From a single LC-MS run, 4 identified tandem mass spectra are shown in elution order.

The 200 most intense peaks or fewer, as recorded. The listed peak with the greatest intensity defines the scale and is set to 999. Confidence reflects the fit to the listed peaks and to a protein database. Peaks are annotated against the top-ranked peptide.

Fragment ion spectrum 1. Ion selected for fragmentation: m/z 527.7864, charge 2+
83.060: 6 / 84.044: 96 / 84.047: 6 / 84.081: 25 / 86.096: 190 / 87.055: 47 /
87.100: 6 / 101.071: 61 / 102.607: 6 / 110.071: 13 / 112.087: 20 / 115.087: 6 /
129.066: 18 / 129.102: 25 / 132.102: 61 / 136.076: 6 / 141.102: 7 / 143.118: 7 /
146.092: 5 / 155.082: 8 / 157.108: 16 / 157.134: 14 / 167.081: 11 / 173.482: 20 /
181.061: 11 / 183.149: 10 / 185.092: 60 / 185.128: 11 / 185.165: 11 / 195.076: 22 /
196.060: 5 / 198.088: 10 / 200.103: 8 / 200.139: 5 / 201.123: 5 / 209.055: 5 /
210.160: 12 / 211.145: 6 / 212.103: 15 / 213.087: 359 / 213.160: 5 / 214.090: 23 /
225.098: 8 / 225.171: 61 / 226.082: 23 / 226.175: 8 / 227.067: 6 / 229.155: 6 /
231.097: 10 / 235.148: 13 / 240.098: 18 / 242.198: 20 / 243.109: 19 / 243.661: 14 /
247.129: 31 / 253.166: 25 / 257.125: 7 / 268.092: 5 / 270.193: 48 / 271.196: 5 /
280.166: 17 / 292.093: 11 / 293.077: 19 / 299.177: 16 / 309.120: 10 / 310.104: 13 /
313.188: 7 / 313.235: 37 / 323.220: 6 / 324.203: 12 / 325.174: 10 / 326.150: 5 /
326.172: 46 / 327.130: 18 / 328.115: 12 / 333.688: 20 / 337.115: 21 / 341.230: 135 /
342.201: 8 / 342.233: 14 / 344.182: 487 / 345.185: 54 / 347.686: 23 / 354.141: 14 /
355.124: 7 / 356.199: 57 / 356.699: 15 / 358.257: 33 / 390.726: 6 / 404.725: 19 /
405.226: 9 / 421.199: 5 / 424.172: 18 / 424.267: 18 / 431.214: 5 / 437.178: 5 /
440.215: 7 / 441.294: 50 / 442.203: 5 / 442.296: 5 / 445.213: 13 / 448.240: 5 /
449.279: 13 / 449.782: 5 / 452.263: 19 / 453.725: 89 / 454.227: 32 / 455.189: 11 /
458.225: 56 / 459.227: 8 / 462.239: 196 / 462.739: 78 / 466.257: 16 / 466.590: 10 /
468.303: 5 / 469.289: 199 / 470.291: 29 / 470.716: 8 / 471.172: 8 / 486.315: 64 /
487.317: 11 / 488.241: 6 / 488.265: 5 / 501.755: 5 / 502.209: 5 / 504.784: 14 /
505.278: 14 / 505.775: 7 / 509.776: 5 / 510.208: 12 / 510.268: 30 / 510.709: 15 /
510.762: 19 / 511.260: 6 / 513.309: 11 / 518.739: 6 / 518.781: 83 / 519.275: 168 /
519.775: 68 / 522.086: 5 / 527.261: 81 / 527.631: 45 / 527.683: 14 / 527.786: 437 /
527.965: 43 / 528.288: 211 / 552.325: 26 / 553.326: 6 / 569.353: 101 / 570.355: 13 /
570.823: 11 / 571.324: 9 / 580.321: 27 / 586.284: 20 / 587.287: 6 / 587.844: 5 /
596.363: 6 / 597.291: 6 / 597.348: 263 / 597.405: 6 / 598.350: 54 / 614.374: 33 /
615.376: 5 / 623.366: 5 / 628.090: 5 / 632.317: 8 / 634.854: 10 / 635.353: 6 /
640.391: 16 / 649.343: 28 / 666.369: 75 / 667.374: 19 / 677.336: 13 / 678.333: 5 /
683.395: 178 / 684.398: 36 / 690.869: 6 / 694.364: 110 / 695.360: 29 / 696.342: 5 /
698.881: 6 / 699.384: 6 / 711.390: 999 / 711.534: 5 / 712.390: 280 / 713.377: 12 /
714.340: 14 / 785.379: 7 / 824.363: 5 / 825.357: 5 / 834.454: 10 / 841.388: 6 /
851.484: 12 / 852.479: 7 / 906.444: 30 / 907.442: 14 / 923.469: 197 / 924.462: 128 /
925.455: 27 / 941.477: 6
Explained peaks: 711.39 -> b6, 344.18 -> y3, 527.79 -> p^2+, 213.09 -> internal PD, 712.39 -> b6 M+1, 597.35 -> b5, 528.29 -> p^2+ M+1, 469.29 -> b4, 923.47 -> b8, 462.24 -> b8^2+, 86.10 -> immonium L/I, 683.40 -> a6, 519.28 -> p-17^2+, 341.23 -> b3, 694.36 -> b6-17, 569.35 -> a5, 84.04 -> immonium Q-17, 453.73 -> b8-17^2+, 518.78 -> p-18^2+, 462.74 -> b8^2+ M+1, 519.78 -> p-17^2+ M+1, 101.07 -> immonium Q, 132.10 -> y1, 185.09 -> internal PD-28, 356.20 -> b6^2+, 458.23 -> y4, 598.35 -> b5 M+1, 345.19 -> y3 M+1, 441.29 -> a4, 270.19 -> b2, 87.06 -> immonium N, 326.17 -> y3-18, 313.24 -> a3, 684.40 -> a6 M+1, 454.23 -> b8-17^2+ M+1, 247.13 -> y2, 906.44 -> b8-17, 470.29 -> b4 M+1, 695.36 -> b6-17 M+1, 580.32 -> b5-17, 253.17 -> b2-17, 347.69 -> b6-17^2+, 214.09 -> internal PD M+1, 242.20 -> a2, 112.09 -> immonium R-17, 586.28 -> y5, 404.73 -> b7^2+, 452.26 -> b4-17, 243.11 -> internal QN, 327.13 -> internal NPD, 299.18 -> b5^2+, 356.70 -> b6^2+ M+1, 212.10 -> internal NP, 157.13 -> internal LA-28, 907.44 -> b8-17 M+1, 342.23 -> b3 M+1, 714.34 -> y6, 570.36 -> a5 M+1, 235.15 -> b4^2+, 324.20 -> b3-17, 185.13 -> internal LA, 455.19 -> internal QNPD, 405.23 -> b7^2+ M+1, 200.10 -> internal AQ, 459.23 -> y4 M+1, 785.38 -> y7, 313.19 -> internal LAQ, 257.13 -> internal QQ, 440.22 -> y4-18, 87.10 -> immonium L/I M+1, 323.22 -> b3-18, 587.29 -> y5 M+1, 442.20 -> internal AQQN, 442.30 -> a4 M+1, 271.20 -> b2 M+1
Ranked matches:
#1 RLAQQNPDL (prob. 99%)
Measured neutral mass: 1053.558 Da
Order taken from the database: R1-L2

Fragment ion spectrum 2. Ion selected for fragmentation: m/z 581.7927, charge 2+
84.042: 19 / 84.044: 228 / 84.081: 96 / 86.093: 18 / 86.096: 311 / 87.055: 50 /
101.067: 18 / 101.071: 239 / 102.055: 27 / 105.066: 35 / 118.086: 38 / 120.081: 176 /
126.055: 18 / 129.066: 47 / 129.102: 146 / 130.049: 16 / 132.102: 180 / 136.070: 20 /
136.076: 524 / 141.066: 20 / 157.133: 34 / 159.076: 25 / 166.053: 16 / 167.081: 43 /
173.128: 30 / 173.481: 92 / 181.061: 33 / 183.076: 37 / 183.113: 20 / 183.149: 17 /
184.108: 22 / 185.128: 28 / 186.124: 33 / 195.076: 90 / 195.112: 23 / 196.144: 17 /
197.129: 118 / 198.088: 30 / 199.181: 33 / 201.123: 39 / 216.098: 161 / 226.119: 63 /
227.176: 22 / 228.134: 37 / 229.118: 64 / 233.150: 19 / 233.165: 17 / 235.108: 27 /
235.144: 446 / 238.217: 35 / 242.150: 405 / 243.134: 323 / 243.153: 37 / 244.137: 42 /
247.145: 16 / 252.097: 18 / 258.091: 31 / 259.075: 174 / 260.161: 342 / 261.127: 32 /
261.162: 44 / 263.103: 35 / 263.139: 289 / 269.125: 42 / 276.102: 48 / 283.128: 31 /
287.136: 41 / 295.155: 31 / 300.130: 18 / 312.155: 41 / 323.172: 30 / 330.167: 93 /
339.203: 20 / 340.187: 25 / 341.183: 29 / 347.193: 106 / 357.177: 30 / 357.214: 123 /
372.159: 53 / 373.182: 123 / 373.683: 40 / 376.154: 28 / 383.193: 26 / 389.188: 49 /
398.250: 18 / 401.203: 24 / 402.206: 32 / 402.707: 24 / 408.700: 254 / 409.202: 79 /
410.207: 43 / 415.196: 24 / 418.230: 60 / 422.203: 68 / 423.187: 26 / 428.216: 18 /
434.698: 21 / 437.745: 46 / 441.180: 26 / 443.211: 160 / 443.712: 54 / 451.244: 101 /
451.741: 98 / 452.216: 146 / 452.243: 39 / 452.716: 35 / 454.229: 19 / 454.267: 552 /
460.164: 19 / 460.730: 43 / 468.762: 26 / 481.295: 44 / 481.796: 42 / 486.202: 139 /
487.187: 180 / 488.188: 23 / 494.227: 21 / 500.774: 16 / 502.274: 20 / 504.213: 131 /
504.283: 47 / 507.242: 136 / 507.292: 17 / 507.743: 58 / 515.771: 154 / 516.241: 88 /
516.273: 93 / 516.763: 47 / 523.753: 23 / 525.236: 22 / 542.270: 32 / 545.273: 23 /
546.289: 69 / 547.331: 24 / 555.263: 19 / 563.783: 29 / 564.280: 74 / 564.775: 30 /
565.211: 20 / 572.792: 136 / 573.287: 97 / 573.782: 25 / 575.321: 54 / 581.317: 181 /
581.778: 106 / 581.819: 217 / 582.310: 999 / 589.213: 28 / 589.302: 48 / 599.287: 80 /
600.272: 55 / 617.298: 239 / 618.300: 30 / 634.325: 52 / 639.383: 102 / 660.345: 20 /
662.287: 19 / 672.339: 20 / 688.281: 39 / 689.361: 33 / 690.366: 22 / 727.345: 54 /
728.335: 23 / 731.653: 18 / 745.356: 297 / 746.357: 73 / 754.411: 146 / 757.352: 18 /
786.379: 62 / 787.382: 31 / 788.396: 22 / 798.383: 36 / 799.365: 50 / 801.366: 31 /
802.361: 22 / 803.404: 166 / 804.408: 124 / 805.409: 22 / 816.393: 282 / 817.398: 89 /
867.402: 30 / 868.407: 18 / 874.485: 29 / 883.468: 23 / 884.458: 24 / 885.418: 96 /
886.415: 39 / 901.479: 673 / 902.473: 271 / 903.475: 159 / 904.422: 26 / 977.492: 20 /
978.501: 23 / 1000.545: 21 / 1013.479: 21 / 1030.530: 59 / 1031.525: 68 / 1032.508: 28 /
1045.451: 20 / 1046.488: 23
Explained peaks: 242.15 -> y2-18, 260.16 -> y2, 243.13 -> y2-17, 86.10 -> immonium L/I, 745.36 -> b6, 816.39 -> b7, 101.07 -> a1, 617.30 -> b5, 84.04 -> immonium Q-17, 132.10 -> y1, 487.19 -> b4-17, 259.08 -> b2-17, 486.20 -> b4-18, 572.79 -> p-18^2+, 504.21 -> b4, 347.19 -> y3, 885.42 -> b8-18, 330.17 -> y3-17, 817.40 -> b7 M+1, 599.29 -> b5-18, 746.36 -> b6 M+1, 546.29 -> y5, 418.23 -> y4, 600.27 -> b5-17, 727.35 -> b6-18, 372.16 -> b3-17, 799.37 -> b7-17, 389.19 -> b3, 276.10 -> b2, 589.30 -> a5, 261.16 -> y2 M+1, 269.13 -> internal QAS-18, 244.14 -> y2-17 M+1, 287.14 -> internal QAS, 886.42 -> b8-18 M+1, 243.15 -> y2-18 M+1, 798.38 -> b7-18, 258.09 -> b2-18, 357.18 -> internal DIQ, 618.30 -> b5 M+1, 376.15 -> internal M[Oxidation]LD, 415.20 -> internal QASQ, 401.20 -> y4-17, 488.19 -> b4-17 M+1, 728.34 -> b6-17, 788.40 -> a7, 1013.48 -> b9-18, 428.22 -> internal DIQA
Ranked matches:
#1 QM[Oxidation]LDIQASQL (prob. 99%)
Measured neutral mass: 1161.571 Da
Order taken from the database: Q1-M2
Another precursor seems to contribute: YVFDGKPPQL/2 at m/z 582.31, with 263.14 -> b2, 357.21 -> y3, 410.21 -> b3, 454.27 -> y4, 525.24 -> b4, 639.38 -> y6, 754.41 -> y7, 901.48 -> y8, 1000.55 -> y9

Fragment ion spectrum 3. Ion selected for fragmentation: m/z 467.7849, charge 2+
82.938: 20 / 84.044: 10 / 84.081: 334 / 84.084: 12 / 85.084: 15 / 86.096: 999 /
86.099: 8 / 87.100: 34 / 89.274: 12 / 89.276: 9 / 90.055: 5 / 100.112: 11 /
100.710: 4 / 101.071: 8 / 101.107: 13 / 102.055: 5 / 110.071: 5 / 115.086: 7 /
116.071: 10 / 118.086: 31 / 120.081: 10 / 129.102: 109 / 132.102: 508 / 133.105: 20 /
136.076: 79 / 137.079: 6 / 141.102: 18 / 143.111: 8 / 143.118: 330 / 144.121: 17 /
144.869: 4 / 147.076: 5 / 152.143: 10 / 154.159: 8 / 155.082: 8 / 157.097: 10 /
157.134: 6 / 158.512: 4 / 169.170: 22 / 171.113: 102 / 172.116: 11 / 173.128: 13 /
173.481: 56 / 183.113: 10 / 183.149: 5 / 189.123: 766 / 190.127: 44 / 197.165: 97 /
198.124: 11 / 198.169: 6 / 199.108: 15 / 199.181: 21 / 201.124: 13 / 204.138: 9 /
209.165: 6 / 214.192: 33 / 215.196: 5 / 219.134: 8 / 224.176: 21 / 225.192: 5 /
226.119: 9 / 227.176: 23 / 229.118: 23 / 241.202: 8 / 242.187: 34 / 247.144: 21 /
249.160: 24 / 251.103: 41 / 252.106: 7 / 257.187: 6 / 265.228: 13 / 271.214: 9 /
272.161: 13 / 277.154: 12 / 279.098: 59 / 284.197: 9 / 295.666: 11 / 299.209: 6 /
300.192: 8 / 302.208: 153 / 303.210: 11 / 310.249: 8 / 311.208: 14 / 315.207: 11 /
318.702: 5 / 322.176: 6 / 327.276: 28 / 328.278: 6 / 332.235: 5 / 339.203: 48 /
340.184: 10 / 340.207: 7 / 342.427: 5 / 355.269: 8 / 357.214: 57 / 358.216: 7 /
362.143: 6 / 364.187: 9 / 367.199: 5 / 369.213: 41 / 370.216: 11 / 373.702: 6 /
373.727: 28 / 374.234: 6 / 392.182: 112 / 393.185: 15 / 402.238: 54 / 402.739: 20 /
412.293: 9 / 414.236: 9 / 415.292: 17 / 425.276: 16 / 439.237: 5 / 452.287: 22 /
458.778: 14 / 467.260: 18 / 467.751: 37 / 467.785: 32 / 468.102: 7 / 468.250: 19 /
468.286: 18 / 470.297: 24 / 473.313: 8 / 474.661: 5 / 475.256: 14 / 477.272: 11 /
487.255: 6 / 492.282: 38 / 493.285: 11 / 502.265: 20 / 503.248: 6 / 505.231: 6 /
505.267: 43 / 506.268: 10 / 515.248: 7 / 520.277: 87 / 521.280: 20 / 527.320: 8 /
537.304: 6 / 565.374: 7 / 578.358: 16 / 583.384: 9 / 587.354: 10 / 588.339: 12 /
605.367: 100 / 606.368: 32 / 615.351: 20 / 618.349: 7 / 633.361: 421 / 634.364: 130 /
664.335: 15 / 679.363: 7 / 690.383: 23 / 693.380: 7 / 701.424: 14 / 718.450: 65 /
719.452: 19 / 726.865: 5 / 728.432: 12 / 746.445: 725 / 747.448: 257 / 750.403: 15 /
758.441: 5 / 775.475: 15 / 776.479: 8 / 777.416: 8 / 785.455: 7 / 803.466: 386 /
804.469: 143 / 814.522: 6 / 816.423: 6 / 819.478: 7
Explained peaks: 86.10 -> immonium L/I, 189.12 -> y2, 746.45 -> b6, 132.10 -> y1, 633.36 -> b5, 803.47 -> b7, 84.08 -> immonium K-17, 747.45 -> b6 M+1, 302.21 -> y3, 804.47 -> b7 M+1, 634.36 -> b5 M+1, 392.18 -> internal LDY, 171.11 -> y2-18, 605.37 -> a5, 520.28 -> b4, 136.08 -> immonium Y, 718.45 -> a6, 279.10 -> internal DY, 357.21 -> b3, 402.24 -> b7^2+, 339.20 -> b3-18, 190.13 -> y2 M+1, 505.27 -> internal LDYI, 251.10 -> internal DY-28, 492.28 -> a4, 87.10 -> immonium L/I M+1, 242.19 -> b2, 214.19 -> a2, 606.37 -> a5 M+1, 467.79 -> p^2+, 373.73 -> b6^2+, 249.16 -> internal YI-28, 227.18 -> internal IL, 229.12 -> internal LD, 224.18 -> b2-18, 199.18 -> internal IL-28, 402.74 -> b7^2+ M+1, 521.28 -> b4 M+1, 615.35 -> b5-18, 133.11 -> y1 M+1, 502.27 -> b4-18, 719.45 -> a6 M+1, 468.29 -> p^2+ M+1, 415.29 -> y4, 578.36 -> y5, 775.48 -> a7, 85.08 -> immonium K-17 M+1, 393.19 -> internal LDY M+1, 458.78 -> p-18^2+, 101.11 -> a1, 201.12 -> internal LD-28, 728.43 -> b6-18, 277.15 -> internal YI, 303.21 -> y3 M+1, 493.29 -> a4 M+1, 172.12 -> y2-18 M+1, 506.27 -> internal LDYI M+1, 340.18 -> b3-17, 284.20 -> y3-18, 776.48 -> a7 M+1, 785.46 -> b7-18, 358.22 -> b3 M+1, 340.21 -> b3-18 M+1, 693.38 -> y6, 252.11 -> internal DY-28 M+1, 503.25 -> b4-17, 137.08 -> immonium Y M+1, 215.20 -> a2 M+1
Ranked matches:
#1 KLDYILGL (prob. 99%)
Measured neutral mass: 933.555 Da
Order taken from the database: K1-L2

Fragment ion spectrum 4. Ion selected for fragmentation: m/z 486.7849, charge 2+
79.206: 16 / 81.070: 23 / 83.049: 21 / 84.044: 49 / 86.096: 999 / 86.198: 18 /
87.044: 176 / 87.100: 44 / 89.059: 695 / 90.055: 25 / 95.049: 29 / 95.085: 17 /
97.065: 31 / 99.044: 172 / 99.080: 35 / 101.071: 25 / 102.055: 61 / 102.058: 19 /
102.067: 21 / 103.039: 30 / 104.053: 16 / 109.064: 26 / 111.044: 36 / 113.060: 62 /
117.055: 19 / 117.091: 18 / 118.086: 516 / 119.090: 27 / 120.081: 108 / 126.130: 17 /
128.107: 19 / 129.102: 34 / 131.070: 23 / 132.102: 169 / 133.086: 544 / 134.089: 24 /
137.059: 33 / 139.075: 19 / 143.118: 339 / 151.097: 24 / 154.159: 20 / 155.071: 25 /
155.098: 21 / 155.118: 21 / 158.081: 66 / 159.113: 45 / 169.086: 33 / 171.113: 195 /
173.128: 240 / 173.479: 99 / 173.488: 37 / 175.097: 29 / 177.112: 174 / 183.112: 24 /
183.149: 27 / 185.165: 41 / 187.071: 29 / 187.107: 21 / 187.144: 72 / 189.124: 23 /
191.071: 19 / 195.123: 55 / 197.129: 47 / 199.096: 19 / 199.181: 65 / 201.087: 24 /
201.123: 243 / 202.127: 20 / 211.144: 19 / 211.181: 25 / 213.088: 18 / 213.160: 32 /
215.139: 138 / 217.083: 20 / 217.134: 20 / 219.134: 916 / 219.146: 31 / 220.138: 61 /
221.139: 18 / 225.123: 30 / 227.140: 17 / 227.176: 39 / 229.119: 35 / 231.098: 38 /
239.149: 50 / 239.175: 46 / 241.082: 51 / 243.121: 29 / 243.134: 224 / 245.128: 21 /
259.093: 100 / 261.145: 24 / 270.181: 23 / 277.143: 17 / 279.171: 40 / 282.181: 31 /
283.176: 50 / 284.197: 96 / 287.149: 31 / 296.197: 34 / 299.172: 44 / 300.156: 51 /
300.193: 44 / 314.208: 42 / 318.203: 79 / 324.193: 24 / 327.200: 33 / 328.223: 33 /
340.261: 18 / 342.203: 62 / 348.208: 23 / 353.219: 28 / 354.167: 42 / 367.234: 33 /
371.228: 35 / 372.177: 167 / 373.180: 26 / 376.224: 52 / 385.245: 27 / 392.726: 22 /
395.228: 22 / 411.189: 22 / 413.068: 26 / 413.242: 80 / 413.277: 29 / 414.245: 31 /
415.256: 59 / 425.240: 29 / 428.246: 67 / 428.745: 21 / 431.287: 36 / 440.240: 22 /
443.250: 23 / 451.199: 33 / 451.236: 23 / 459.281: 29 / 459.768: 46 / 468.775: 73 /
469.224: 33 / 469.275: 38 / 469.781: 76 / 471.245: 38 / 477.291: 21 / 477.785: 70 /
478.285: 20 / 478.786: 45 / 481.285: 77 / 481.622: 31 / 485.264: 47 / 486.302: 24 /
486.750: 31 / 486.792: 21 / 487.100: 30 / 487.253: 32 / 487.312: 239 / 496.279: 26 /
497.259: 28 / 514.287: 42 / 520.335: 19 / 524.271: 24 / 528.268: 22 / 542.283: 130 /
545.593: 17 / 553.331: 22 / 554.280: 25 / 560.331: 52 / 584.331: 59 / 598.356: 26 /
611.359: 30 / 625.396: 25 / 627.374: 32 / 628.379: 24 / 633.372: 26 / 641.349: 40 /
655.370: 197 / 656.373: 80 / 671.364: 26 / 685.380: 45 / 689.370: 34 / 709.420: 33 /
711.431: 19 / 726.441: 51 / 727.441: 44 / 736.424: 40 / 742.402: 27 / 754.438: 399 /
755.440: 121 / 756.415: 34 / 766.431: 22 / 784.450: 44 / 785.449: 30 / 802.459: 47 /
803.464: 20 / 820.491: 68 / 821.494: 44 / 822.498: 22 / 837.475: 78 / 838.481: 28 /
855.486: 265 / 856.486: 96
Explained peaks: 86.10 -> immonium L/I, 219.13 -> y2, 118.09 -> y1, 754.44 -> b7, 143.12 -> a2, 855.49 -> b8, 201.12 -> y2-18, 243.13 -> internal LE, 655.37 -> b6, 171.11 -> b2, 372.18 -> internal LEE, 215.14 -> internal LE-28, 542.28 -> b5, 755.44 -> b7 M+1, 259.09 -> internal EE, 284.20 -> b3, 856.49 -> b8 M+1, 656.37 -> b6 M+1, 413.24 -> b4, 318.20 -> y3, 837.48 -> b8-18, 477.79 -> p-18^2+, 199.18 -> internal LL-28, 342.20 -> internal ELV, 220.14 -> y2 M+1, 102.06 -> immonium E, 560.33 -> y5, 241.08 -> internal EE-18, 726.44 -> a7, 84.04 -> immonium E-18, 802.46 -> y7, 485.26 -> internal LLEE, 727.44 -> a7 M+1, 300.19 -> y3-18, 87.10 -> immonium L/I M+1, 784.45 -> y7-18, 354.17 -> internal LEE-18, 514.29 -> a5, 314.21 -> internal LVT, 185.17 -> internal LV-28, 736.42 -> b7-18, 227.18 -> internal LL, 471.25 -> internal EELV, 231.10 -> internal EE-28, 431.29 -> y4, 296.20 -> internal LVT-18, 689.37 -> y6, 213.16 -> internal LV, 627.37 -> a6, 414.25 -> b4 M+1, 785.45 -> y7-18 M+1, 225.12 -> internal LE-18, 413.28 -> y4-18, 838.48 -> b8-18 M+1, 119.09 -> y1 M+1, 385.25 -> a4, 373.18 -> internal LEE M+1, 671.36 -> y6-18, 524.27 -> b5-18, 628.38 -> a6 M+1, 324.19 -> internal ELV-18, 443.25 -> internal ELVT, 395.23 -> b4-18, 478.29 -> p-18^2+ M+1, 202.13 -> y2-18 M+1, 803.46 -> y7 M+1, 221.14 -> y2 M+2
Ranked matches:
#1 GLLEELVTV (prob. 99%)
Measured neutral mass: 971.555 Da
Order taken from the database: G1-L2

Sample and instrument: Derived from Homo sapiens. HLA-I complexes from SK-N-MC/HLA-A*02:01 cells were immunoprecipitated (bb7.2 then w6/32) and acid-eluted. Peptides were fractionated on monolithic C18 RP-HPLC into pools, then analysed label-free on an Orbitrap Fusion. Sample conditions: run type: fraction series; strain: SK-N-MC expressing HLA-A*02:01; material: cells; health: Ewing sarcoma; treatment: interferon gamma; dose: 100 IU/mL; time: 24 h; extract: HLA class I peptides (bb7.2 immunoprecipitation); fraction: 2. Protease treatment was omitted before the peptides were measured. Mass spectrometer: Orbitrap Fusion. Fragmentation method: HCD.